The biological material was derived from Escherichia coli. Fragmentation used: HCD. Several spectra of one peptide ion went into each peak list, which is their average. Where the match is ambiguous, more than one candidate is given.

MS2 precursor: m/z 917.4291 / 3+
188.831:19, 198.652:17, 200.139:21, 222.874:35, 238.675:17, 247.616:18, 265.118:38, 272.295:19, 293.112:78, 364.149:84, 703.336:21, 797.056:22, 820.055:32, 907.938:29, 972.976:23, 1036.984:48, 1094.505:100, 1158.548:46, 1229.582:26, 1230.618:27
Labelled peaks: y16++ 1036.984 | y17++ +D 1094.505 | y18++ +K 1158.548 | y20++ +AA 1229.582 | y20+++ 820.055 | b2+ +YE 293.112 | b3+ +A 364.149 | a2+ 265.118 | int(AK) 200.139
Candidates, best first:
- YEAAKDEEFTLQEFLTTC[Carbamidomethyl]RQDR | 0.90
Matched intensity: 66%
Source protein: Serine/threonine kinase YeaG (yeaG, P0ACY3)
Taxon: Escherichia coli
Residues the ladder does not order: Y1-E2, E7-R22